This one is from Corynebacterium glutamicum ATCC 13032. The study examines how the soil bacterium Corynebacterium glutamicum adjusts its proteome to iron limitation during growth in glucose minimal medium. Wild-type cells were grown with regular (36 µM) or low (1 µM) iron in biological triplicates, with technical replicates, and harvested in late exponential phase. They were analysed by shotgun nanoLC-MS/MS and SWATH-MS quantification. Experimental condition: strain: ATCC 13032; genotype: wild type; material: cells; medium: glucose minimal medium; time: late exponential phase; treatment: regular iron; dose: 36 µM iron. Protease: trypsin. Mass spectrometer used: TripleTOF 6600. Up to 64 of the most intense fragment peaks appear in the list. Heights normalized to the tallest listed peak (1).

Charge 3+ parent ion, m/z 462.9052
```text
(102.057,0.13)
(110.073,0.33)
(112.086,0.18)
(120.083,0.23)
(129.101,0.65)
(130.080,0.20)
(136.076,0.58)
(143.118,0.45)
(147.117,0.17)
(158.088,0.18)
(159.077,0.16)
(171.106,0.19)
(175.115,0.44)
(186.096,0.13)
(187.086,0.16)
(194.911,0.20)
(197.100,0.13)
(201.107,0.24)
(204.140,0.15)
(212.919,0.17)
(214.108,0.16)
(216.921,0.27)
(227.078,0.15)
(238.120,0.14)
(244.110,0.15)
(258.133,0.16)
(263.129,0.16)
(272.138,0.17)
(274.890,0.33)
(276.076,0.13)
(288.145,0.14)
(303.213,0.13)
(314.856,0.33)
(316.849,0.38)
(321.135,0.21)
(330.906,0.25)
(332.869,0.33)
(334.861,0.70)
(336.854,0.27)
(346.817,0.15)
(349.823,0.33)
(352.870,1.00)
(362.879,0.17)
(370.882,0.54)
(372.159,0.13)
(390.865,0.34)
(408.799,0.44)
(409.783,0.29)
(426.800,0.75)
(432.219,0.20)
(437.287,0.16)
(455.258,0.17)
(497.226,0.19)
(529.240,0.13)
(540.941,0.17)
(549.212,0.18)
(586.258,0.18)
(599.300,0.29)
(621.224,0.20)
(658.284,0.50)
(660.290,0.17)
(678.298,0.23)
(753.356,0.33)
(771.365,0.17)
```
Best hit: GEERADLLANNGK, 90%
Modifications: none
Molecular formula: C56H95N19O22
Error: +2.8 ppm
Share of listed intensity explained: 15%
Cleavages seen: 3 of 12
Protein's organism: Corynebacterium glutamicum
Neutral mass: 1385.694 Da
Matched peaks: 432.22 y4; 658.28 b6; 771.37 b7 +L; 129.10 y1-H2O; 263.13 b5-H2O++; 321.14 b6-NH3++; 753.36 b7-H2O; 159.08 a2; 112.09 imm. R-NH3